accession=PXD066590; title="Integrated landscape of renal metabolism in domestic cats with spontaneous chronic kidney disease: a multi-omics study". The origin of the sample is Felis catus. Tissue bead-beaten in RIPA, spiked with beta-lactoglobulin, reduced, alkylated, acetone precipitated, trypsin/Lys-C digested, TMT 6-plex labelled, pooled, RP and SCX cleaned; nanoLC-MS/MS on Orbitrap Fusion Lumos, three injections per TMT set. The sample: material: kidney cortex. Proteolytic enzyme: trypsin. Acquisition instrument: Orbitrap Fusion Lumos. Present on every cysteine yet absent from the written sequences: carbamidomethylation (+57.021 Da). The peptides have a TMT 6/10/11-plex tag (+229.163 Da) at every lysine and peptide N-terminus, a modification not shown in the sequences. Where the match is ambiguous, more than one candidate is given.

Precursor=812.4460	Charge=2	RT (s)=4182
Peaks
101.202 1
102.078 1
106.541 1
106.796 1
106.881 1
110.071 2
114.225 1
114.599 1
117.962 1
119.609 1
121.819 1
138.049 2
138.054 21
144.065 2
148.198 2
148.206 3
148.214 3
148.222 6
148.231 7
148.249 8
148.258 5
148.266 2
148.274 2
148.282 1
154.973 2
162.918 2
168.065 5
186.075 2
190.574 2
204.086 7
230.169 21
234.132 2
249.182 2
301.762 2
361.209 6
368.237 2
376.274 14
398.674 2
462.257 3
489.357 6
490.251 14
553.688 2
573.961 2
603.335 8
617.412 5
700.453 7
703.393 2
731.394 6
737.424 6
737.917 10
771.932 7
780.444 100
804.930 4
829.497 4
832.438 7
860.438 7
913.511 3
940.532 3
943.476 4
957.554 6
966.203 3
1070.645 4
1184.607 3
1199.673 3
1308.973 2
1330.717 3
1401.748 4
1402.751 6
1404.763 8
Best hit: MELQEM(ox)QLK (tentative); or MEIQEM(ox)QLK (tentative)
Mass alone cannot separate the I and L versions.
Neutral mass: 1622.877 Da
Assignments, taking the likeliest candidate:
230.17: cleaved tag
361.21: b1
376.27: y1
462.26: a2
489.36: y2
490.25: b2
603.34: b3
617.41: y3
700.45: y4-CH4SO
731.39: b4
780.44: prec-CH4SO^2
829.50: y5-CH4SO
832.44: a5
860.44: b5
943.48: b6-CH4SO
957.55: y6-CH4SO
1184.61: b8-CH4SO
1199.67: y8-CH4SO